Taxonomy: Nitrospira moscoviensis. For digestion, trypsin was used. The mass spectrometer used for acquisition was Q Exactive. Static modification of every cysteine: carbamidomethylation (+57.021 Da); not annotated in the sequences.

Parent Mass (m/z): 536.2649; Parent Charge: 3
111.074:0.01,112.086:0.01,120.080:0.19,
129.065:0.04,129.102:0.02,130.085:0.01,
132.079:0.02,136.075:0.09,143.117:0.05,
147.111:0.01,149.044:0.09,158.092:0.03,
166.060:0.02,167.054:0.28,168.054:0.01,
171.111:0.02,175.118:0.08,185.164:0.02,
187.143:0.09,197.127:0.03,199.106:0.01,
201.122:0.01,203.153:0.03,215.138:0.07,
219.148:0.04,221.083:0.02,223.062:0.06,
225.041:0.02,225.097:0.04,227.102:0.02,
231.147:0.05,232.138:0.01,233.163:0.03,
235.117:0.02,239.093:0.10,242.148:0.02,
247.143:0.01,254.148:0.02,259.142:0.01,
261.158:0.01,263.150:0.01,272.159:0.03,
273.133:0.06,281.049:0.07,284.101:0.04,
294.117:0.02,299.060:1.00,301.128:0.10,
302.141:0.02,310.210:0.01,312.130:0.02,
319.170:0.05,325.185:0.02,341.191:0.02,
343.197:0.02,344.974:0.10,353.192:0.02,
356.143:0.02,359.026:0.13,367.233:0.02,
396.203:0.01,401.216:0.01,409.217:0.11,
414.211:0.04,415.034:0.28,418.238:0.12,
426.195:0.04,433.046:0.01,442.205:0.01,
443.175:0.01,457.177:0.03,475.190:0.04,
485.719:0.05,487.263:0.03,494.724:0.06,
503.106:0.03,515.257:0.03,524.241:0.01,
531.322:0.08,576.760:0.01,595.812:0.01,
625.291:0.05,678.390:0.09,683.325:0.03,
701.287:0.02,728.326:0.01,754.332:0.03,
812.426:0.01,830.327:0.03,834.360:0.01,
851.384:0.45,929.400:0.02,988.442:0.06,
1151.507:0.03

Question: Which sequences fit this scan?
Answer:
1. AGITLYHPETDSFR - 99%

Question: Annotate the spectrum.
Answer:
immonium R-NH3	112.086
immonium F	120.080
b2	129.065
immonium Y	136.075
y1-NH3	158.092
y1	175.118
b3	242.148
internal GIT-H2O	254.148
internal GIT	272.159
b4-H2O	325.185
b4	343.197
y3	409.217
internal LYH	414.211
y7(2+)	426.195
internal PETD	443.175
y8-H2O(2+)	485.719
y8(2+)	494.724
internal TLYH	515.257
y4	524.241
y5	625.291
y11(2+)	683.325
y6	754.332
y7-NH3	834.360
y7	851.384
y8	988.442
y9	1151.507

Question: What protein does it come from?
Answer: Nif-specific regulatory protein NifA (nifA, A0A0K2GIZ6), residues 44 to 57.

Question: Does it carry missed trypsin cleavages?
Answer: The peptide contains none.